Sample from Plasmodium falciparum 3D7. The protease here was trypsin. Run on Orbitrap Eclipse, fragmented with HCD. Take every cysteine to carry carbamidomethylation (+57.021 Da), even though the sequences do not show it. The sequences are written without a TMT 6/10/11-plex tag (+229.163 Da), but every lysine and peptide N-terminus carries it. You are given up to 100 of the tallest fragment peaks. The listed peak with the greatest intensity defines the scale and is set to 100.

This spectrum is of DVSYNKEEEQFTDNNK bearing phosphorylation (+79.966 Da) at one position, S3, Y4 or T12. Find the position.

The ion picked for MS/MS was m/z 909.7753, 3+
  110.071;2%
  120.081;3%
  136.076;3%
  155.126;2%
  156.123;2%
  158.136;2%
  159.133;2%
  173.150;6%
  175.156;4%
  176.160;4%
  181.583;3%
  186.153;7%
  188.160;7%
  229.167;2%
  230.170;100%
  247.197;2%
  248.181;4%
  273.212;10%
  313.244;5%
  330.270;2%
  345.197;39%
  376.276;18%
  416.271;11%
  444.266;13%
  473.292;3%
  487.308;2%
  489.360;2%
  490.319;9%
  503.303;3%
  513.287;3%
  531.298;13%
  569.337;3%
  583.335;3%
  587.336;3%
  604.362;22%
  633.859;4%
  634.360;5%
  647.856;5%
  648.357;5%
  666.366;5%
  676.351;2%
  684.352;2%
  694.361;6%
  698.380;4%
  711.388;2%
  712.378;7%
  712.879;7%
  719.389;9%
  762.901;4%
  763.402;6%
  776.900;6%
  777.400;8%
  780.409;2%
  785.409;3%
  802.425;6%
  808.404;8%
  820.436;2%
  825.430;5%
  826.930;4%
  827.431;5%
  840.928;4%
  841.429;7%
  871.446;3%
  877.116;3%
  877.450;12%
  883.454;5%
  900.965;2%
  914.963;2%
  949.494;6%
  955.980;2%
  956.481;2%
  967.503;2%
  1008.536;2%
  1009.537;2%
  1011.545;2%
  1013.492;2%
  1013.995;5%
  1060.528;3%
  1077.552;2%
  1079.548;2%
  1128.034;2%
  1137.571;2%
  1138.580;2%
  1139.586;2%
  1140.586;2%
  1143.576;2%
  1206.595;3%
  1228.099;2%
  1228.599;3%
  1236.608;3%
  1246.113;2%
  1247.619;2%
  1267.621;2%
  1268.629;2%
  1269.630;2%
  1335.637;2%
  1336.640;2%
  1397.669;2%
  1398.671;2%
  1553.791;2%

The fragment evidence, b8^2 at 712.378, b9^2 at 776.900 and b5 at 808.404, agrees with T12 but not with Y4. Checked against b3 at 531.298, b8^2 at 712.378 and b5 at 808.404: T12 fits, no fit for S3. Site assignment: T12 (DVSYNKEEEQFT[Phospho]DNNK).

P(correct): 99%
Explained peaks: 376.276 is y1, 490.319 is y2, 604.362 is y3, 719.389 is y4, 345.197 is b1, 444.266 is b2, 531.298 is b3, 694.361 is b4, 808.404 is b5, 583.335 is b6^2, 647.856 is b7^2, 712.378 is b8^2, 776.900 is b9^2, 840.928 is b10^2, 473.292 is y2-NH3, 587.336 is y3-NH3, 802.425 is y5-H3PO4, 949.494 is y6-H3PO4, 1077.552 is y7-H3PO4, 1206.595 is y8-H3PO4, 1335.637 is y9-H3PO4, 513.287 is b3-H2O, 676.351 is b4-H2O, 955.980 is b12-H3PO4^2, 1013.492 is b13-H3PO4^2, 416.271 is a2, 503.303 is a3, 666.366 is a4, 780.409 is a5, 877.116 is p-H3PO4^3, 120.081 is Imm-F, 136.076 is Imm-Y, 230.170 is cleaved tag, 648.357 is b7^2+i, 712.879 is b8^2+i, 777.400 is b9^2+i, 841.429 is b10^2+i, 956.481 is b12-H3PO4^2+i, 1013.995 is b13-H3PO4^2+i, 1336.640 is y9-H3PO4+i